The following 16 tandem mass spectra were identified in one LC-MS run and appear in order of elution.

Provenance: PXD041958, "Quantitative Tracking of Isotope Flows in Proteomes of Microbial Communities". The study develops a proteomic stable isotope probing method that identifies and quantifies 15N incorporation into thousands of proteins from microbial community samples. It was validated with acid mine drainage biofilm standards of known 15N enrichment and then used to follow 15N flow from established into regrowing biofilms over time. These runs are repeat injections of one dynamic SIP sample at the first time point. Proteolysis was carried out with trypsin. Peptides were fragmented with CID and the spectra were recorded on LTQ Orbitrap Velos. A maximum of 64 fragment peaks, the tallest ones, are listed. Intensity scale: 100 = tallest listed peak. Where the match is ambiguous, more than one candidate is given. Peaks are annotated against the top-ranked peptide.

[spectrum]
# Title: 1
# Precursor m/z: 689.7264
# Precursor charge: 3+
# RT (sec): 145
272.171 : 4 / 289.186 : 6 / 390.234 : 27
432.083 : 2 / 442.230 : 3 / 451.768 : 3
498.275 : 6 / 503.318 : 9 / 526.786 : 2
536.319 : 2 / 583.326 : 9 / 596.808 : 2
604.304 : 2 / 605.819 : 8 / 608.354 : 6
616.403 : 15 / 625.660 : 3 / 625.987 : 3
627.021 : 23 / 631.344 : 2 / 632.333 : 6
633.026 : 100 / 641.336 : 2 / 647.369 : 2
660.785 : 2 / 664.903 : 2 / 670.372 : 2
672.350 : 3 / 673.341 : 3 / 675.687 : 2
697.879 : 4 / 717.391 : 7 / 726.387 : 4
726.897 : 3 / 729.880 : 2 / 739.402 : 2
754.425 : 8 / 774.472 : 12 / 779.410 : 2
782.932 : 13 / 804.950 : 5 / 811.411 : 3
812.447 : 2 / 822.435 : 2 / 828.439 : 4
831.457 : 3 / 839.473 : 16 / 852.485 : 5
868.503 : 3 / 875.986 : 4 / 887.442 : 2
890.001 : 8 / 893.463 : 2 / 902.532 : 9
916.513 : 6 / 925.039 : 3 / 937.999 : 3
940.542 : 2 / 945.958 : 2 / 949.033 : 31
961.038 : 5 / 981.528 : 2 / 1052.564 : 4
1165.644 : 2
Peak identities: 289.186: y3; 390.234: y4; 503.318: y5; 616.403: y6; 774.472: y8; 902.532: y9; 451.768: y9(2+); 608.354: y12(2+); 664.903: y13(2+); 949.033: y18(2+); 633.026: y18(3+); 739.402: b7; 852.485: b8; 981.528: b9; 1052.564: b10; 1165.644: b11; 442.230: int EALQ
Call: GIPQETLIEALQSAILTAAK [high, 99%]

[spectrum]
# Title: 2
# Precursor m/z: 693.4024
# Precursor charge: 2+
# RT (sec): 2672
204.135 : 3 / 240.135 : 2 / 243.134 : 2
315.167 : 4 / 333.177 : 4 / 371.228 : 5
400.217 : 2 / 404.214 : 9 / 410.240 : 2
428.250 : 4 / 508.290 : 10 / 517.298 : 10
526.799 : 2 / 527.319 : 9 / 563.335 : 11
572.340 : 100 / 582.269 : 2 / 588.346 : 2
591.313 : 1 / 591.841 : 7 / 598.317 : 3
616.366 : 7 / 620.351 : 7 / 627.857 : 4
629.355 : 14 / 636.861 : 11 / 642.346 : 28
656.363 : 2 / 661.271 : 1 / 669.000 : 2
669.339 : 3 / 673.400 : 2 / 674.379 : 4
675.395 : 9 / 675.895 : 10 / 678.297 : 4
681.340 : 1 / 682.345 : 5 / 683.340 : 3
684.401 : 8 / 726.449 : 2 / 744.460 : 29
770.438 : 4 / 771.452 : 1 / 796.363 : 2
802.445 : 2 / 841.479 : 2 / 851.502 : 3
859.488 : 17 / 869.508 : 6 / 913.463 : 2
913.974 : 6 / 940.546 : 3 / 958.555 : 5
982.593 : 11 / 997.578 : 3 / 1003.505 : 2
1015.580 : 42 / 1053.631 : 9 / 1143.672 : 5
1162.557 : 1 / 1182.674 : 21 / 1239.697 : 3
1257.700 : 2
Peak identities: 204.135: y2; 333.177: y3; 404.214: y4; 517.298: y5; 616.366: y6; 744.460: y7; 859.488: y8; 958.555: y9; 1015.580: y10; 508.290: y10(2+); 1143.672: y11; 572.340: y11(2+); 636.861: y12(2+); 243.134: b2; 371.228: b3; 428.250: b4; 527.319: b5; 642.346: b6; 770.438: b7; 869.508: b8; 982.593: b9; 1053.631: b10; 1182.674: b11; 591.841: b11(2+); 1239.697: b12; 620.351: b12(2+); 315.167: y3-H2O; 726.449: y7-H2O; 841.479: y8-H2O; 940.546: y9-H2O; 563.335: y11-H2O(2+); 627.857: y12-H2O(2+); 410.240: b4-H2O; 851.502: b8-H2O; 684.401: p-H2O(2+); 400.217: int KGVD
Call: IEKGVDKVLAEGK [high, 99%]

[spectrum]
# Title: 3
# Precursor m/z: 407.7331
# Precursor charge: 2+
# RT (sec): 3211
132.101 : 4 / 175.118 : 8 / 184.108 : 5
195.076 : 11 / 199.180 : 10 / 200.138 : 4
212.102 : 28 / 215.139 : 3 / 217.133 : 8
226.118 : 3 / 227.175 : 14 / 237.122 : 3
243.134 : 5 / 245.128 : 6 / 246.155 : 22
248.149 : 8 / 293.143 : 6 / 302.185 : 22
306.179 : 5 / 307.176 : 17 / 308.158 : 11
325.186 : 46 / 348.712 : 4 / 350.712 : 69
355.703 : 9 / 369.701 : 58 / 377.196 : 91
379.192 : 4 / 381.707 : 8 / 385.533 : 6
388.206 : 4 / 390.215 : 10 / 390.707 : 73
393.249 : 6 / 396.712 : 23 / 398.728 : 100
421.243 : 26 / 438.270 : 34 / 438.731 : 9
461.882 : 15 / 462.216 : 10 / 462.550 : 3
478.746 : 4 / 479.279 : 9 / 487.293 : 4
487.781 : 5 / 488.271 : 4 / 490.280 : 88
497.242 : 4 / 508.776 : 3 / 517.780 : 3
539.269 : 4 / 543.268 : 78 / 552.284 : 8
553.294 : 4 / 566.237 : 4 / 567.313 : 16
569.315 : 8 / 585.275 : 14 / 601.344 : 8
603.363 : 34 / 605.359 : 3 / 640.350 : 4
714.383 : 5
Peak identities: 175.118: y1; 246.155: y2; 377.196: y3; 490.280: y4; 603.363: y5; 302.185: y5(2+); 350.712: y6(2+); 212.102: b2; 325.186: b3; 438.270: b4; 569.315: b5; 640.350: b6; 195.076: b2-NH3; 307.176: b3-H2O; 308.158: b3-NH3; 421.243: b4-NH3; 552.284: b5-NH3; 184.108: a2; 398.728: p-H2O(2+); 199.180: int LL-CO; 227.175: int LL
Call: NPLLMAR [high, 99%]

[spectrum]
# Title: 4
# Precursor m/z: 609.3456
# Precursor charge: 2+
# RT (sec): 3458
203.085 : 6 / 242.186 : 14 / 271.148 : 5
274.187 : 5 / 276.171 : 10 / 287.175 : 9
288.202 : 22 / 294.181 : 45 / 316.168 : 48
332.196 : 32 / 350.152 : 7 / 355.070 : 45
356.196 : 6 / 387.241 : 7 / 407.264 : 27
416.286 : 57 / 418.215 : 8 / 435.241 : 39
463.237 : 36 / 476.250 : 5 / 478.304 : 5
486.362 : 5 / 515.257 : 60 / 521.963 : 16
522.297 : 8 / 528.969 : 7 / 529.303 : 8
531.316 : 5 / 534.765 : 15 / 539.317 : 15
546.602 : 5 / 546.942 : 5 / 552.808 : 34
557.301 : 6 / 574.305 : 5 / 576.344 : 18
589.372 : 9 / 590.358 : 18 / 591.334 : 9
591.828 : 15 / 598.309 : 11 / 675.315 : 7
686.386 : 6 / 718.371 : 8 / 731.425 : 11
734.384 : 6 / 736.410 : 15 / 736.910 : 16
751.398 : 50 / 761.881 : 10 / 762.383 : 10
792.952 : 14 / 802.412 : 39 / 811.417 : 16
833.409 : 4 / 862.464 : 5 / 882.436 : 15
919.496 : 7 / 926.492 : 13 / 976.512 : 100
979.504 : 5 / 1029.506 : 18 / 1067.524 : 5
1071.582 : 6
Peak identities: 416.286: y4; 531.316: y5; 731.425: y7; 862.464: y8; 919.496: y9; 976.512: y10; 552.808: y11(2+); 242.186: b2; 802.412: b8; 1071.582: b11
Call: IKGGMTVDVGLK [fairly high, 90%]

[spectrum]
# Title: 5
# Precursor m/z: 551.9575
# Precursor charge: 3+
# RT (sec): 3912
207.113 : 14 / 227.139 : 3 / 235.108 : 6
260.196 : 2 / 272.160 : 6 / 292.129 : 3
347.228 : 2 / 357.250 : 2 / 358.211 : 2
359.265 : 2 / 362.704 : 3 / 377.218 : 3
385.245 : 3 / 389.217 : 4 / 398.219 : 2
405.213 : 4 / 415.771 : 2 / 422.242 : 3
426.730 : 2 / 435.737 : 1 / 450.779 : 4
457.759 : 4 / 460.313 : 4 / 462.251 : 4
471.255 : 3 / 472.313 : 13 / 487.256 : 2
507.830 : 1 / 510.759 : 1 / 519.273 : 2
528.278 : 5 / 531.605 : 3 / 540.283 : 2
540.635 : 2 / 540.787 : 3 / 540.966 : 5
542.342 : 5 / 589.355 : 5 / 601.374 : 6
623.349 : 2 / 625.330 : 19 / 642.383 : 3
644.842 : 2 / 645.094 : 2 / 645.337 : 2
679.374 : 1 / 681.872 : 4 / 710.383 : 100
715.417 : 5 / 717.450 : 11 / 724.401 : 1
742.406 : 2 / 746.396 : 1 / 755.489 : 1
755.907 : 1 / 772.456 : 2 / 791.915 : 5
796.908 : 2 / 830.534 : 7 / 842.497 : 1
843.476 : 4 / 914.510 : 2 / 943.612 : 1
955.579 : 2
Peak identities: 715.417: y6; 358.211: y6(2+); 487.256: y8(2+); 625.330: y10(2+); 681.872: y11(2+); 710.383: y12(2+); 791.915: y13(2+); 528.278: y13(3+); 235.108: b2; 292.129: b3; 405.213: b4; 207.113: a2; 377.218: a4
Call: AYGLYIEEANINKR [fairly high, 90%]

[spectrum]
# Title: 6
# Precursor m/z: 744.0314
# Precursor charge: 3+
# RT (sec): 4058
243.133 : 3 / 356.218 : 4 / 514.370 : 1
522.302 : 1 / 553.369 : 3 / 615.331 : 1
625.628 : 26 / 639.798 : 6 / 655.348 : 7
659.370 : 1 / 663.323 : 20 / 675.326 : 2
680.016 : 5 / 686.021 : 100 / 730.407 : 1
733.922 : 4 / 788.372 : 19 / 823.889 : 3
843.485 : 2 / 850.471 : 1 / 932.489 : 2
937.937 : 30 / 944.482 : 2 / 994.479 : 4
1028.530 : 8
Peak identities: 675.326: y11(2+); 788.372: y13(2+); 823.889: y14(2+); 937.937: y16(2+); 625.628: y16(3+); 994.479: y17(2+); 663.323: y17(3+); 243.133: b2; 356.218: b3; 655.348: b6
Call: LELPMAPEPETPESNRYTR [fairly high, 90%]

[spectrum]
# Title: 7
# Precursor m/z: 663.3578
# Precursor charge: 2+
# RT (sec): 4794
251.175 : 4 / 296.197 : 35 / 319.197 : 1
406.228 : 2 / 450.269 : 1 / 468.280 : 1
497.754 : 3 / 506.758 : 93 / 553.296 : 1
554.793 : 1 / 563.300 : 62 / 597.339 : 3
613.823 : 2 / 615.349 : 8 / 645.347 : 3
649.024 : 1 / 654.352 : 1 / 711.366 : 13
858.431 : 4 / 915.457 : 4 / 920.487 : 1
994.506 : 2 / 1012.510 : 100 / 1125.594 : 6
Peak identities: 319.197: y3; 406.228: y4; 553.296: y5; 711.366: y7; 858.431: y8; 915.457: y9; 1012.510: y10; 506.758: y10(2+); 1125.594: y11; 563.300: y11(2+); 613.823: y12(2+); 468.280: b5; 615.349: b6; 920.487: b9; 994.506: y10-H2O; 497.754: y10-H2O(2+); 296.197: b3-H2O; 450.269: b5-H2O; 597.339: b6-H2O
Call: VTLPGFGTFSTAK [high, 99%]

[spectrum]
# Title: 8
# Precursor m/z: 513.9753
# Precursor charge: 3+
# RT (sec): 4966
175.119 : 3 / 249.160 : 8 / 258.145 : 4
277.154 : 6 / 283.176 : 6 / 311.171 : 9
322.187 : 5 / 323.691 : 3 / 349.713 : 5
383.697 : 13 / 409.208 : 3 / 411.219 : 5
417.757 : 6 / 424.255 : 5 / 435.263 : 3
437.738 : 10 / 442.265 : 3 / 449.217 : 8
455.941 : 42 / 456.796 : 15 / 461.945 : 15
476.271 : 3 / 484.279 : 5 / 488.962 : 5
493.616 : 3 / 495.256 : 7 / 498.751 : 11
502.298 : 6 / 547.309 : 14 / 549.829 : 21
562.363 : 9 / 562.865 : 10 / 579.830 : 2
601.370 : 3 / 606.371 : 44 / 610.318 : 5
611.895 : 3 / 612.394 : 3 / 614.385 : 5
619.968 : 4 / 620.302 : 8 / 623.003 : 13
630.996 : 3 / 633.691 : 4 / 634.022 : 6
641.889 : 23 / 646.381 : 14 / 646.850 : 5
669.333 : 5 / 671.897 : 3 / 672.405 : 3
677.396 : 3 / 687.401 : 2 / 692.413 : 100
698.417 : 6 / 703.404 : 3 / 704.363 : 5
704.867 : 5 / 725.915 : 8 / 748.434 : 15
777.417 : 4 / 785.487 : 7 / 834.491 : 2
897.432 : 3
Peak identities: 614.385: y6; 456.796: y9(2+); 549.829: y11(2+); 606.371: y12(2+); 641.889: y13(2+); 692.413: y14(2+); 461.945: y14(3+); 258.145: b3; 442.265: b5; 283.176: y3-H2O; 249.160: y5-H2O(2+); 311.171: b4-H2O; 424.255: b5-H2O; 610.318: b7-H2O
Call: GVTALADAVKVTLGPK [fairly high, 90%]

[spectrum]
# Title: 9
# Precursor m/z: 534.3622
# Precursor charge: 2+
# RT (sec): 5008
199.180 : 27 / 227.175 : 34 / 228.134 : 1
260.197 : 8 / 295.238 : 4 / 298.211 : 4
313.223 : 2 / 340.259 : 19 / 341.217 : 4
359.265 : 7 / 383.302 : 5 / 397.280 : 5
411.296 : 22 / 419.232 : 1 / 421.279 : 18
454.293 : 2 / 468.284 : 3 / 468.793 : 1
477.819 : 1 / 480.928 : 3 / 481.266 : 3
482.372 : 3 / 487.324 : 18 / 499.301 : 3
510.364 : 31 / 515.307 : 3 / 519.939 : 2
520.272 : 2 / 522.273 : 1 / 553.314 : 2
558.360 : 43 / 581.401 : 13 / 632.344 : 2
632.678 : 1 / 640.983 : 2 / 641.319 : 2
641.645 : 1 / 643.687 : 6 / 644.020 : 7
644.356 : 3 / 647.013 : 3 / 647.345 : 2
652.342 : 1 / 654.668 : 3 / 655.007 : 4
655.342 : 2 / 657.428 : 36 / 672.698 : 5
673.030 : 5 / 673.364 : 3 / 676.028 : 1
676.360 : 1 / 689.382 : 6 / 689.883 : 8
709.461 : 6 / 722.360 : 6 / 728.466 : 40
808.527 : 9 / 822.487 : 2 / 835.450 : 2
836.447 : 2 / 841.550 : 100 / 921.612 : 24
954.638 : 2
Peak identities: 260.197: y2; 359.265: y3; 487.324: y4; 558.360: y5; 657.428: y6; 728.466: y7; 841.550: y8; 421.279: y8(2+); 954.638: y9; 477.819: y9(2+); 227.175: b2; 340.259: b3; 411.296: b4; 510.364: b5; 581.401: b6; 709.461: b7; 808.527: b8; 921.612: b9; 199.180: a2; 383.302: a4; 482.372: a5; 228.134: int QV; 298.211: int LLA; 341.217: int QVL; 397.280: int LLAV
Call: ILLAVAQVLK [high, 99%]

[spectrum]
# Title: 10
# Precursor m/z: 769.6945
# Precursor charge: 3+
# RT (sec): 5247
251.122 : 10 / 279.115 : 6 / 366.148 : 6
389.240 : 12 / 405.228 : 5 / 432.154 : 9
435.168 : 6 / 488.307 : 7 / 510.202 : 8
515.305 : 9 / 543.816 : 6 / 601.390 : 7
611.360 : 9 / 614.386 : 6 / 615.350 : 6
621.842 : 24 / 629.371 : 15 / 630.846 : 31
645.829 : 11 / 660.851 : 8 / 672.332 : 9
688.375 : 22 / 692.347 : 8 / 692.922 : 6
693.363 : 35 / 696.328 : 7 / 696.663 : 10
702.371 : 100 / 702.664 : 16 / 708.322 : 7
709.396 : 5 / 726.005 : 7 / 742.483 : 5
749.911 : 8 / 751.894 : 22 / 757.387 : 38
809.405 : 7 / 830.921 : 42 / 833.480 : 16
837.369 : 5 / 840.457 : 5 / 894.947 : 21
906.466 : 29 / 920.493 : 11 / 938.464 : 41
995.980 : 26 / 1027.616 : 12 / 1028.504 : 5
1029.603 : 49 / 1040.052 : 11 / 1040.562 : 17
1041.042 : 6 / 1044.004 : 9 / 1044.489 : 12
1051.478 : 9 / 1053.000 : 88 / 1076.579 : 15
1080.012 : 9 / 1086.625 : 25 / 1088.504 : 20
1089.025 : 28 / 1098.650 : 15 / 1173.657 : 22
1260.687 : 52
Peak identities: 672.332: y11(2+); 757.387: y13(2+); 830.921: y14(2+); 894.947: y15(2+); 938.464: y16(2+); 995.980: y17(2+); 1053.000: y18(2+); 432.154: b4; 1044.004: y18-H2O(2+); 1044.489: y18-NH3(2+); 1080.012: y19-NH3(2+)
Call: MANDSQFGLASYLFTEDNKR [fairly high, 90%]

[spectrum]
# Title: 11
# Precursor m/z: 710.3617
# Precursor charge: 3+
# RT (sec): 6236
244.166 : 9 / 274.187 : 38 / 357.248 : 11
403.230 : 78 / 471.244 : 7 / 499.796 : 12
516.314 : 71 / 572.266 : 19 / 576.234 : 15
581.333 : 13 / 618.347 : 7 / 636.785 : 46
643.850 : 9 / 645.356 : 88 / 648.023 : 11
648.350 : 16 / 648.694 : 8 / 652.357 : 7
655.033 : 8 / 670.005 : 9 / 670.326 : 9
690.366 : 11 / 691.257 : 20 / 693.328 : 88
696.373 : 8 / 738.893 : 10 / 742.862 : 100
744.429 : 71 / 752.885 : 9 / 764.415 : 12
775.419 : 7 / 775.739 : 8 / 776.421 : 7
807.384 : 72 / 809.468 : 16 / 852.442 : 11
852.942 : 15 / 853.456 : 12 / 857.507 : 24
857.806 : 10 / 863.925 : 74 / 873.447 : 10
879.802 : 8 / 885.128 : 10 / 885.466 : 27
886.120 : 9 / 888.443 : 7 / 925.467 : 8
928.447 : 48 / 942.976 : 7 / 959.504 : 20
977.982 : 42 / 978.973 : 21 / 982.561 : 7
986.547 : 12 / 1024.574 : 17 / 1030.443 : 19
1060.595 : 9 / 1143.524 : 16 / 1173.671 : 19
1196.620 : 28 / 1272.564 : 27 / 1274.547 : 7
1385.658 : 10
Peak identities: 274.187: y2; 403.230: y3; 516.314: y4; 645.356: y5; 744.429: y6; 857.507: y7; 986.547: y8; 576.234: b5; 691.257: b6; 1030.443: b9; 1143.524: b10; 1272.564: b11; 1385.658: b12; 471.244: int ELVE
Call: VDM[Oxidation]VDDPELLELVELEVR [high, 99%]

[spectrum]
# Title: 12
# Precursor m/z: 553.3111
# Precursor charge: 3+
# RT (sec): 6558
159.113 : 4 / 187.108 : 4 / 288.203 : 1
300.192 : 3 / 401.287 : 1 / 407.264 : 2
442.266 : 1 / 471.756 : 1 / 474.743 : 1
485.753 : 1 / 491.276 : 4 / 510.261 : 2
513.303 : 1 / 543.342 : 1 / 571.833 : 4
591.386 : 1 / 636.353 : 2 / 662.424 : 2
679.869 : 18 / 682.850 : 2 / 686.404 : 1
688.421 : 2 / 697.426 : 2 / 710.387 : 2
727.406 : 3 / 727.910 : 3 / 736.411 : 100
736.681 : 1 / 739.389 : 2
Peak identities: 688.421: y6; 571.833: y10(2+); 636.353: y11(2+); 679.869: y12(2+); 736.411: y13(2+); 491.276: y13(3+); 187.108: b2; 300.192: b3; 485.753: b9(2+); 727.406: y13-H2O(2+); 159.113: a2; 727.910: y13-H2O(2+) 13C
Call: SVLSEFHGIITDLVK [fairly high, 90%]

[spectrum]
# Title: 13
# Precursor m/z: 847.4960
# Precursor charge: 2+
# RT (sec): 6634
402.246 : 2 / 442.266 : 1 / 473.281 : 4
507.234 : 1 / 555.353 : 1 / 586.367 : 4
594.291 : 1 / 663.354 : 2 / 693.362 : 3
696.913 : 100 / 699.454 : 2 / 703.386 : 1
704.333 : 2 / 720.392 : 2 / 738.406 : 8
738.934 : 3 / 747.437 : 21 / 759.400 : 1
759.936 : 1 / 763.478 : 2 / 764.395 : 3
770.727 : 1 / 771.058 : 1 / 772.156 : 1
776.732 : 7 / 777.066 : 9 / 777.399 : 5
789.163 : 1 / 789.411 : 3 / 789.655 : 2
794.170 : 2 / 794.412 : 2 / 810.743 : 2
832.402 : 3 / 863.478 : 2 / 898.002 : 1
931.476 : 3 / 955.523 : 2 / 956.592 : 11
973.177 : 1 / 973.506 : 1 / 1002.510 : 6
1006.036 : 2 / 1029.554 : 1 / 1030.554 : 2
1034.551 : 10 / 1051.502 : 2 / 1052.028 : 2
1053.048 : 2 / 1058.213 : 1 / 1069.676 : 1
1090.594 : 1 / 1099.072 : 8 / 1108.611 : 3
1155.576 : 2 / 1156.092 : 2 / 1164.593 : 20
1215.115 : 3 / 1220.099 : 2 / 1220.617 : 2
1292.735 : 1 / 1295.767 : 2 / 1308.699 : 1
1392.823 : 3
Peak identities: 402.246: y3; 473.281: y4; 586.367: y5; 699.454: y6; 956.592: y9; 1069.676: y10; 1295.767: y12; 1392.823: y13; 696.913: y13(2+); 747.437: y14(2+); 738.406: b7; 1108.611: b11; 1292.735: b13; 738.934: y14-NH3(2+); 720.392: b7-H2O; 1090.594: b11-H2O
Call: SLTPPEIGSLILANLR [high, 99%]

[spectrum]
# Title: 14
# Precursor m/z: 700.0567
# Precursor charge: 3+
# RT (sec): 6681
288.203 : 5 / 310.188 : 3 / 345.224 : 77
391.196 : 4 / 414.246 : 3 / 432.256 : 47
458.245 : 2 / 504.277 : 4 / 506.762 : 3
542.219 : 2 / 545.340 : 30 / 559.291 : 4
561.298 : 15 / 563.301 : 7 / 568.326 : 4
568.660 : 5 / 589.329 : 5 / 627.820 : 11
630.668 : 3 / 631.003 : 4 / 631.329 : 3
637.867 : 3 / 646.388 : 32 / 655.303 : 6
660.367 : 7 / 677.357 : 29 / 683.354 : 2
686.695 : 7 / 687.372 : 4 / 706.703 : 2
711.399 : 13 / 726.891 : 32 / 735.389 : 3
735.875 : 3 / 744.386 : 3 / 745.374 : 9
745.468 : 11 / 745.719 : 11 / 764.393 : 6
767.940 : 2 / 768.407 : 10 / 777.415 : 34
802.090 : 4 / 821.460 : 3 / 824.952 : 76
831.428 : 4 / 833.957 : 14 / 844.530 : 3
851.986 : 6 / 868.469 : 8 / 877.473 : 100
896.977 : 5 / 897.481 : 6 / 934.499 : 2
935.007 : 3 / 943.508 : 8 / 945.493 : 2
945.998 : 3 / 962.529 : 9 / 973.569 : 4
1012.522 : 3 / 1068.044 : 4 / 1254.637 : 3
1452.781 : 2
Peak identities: 288.203: y2; 345.224: y3; 432.256: y4; 545.340: y5; 646.388: y6; 844.530: y8; 973.569: y9; 943.508: y18(2+); 458.245: b5; 559.291: b6; 1012.522: b10; 1254.637: b12; 1452.781: b14; 414.246: y4-H2O; 877.473: y16-H2O(2+); 934.499: y18-H2O(2+); 935.007: y18-H2O(2+) 13C
Call: VLGGMTPEQVIEVVTISGLR [high, 99%]

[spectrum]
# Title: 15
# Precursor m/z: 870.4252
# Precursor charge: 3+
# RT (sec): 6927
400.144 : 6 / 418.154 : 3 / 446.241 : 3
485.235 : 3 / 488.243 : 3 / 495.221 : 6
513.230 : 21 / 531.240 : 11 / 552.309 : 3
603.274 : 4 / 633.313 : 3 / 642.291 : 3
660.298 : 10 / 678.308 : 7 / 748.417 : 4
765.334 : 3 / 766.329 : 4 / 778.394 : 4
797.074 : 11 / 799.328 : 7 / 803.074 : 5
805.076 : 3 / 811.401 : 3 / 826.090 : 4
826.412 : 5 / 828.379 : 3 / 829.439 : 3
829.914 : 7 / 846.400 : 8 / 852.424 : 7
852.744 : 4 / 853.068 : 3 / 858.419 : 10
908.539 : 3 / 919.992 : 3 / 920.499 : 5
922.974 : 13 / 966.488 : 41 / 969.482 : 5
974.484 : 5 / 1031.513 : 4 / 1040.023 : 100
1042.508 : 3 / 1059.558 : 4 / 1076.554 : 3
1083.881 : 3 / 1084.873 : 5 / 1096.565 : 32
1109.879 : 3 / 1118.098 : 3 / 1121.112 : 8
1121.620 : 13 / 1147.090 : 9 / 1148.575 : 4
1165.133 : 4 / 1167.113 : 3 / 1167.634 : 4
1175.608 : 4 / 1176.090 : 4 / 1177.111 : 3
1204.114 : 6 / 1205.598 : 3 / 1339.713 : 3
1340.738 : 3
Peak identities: 1059.558: y9; 829.914: y14(2+); 922.974: y16(2+); 966.488: y17(2+); 1040.023: y18(2+); 1096.565: y19(2+); 1147.090: y20(2+); 1175.608: y21(2+); 1204.114: y22(2+); 803.074: y22(3+); 418.154: b5; 531.240: b6; 678.308: b7; 765.334: b8; 1031.513: y18-NH3(2+); 400.144: b5-H2O; 513.230: b6-H2O; 660.298: b7-H2O; 846.400: b9-H2O
Call: DSGGTIFSVSDEEILEAYHLLASR [fairly high, 90%]

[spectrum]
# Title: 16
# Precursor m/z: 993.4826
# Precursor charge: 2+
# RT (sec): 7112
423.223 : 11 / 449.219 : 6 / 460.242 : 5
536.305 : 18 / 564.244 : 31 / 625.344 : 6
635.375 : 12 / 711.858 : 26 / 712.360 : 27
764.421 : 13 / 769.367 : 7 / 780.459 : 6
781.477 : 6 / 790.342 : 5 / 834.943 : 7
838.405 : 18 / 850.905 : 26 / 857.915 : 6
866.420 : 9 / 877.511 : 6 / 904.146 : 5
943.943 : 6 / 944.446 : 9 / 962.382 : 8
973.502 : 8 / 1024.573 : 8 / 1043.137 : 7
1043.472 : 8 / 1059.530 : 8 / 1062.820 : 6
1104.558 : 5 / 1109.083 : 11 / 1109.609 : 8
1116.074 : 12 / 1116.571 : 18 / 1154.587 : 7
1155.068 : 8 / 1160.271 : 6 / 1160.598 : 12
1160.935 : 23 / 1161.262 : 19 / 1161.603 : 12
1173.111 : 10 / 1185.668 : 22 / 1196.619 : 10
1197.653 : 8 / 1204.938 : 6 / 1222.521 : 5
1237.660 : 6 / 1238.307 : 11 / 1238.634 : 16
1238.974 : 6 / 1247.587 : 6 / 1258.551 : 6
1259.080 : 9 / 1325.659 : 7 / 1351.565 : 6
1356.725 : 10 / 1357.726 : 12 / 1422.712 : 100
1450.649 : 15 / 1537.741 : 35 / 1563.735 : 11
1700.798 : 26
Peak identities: 423.223: y3; 536.305: y4; 635.375: y5; 764.421: y6; 877.511: y7; 1024.573: y8; 1196.619: y10; 1325.659: y11; 1422.712: y12; 711.858: y12(2+); 1537.741: y13; 769.367: y13(2+); 1700.798: y14; 850.905: y14(2+); 943.943: y15(2+); 449.219: b3; 564.244: b4; 790.342: b6; 962.382: b8; 1351.565: b11; 1450.649: b12; 1563.735: b13; 712.360: y12(2+) 13C; 944.446: y15(2+) 13C
Call: VWYDPEGDFLEVLFEK [high, 99%]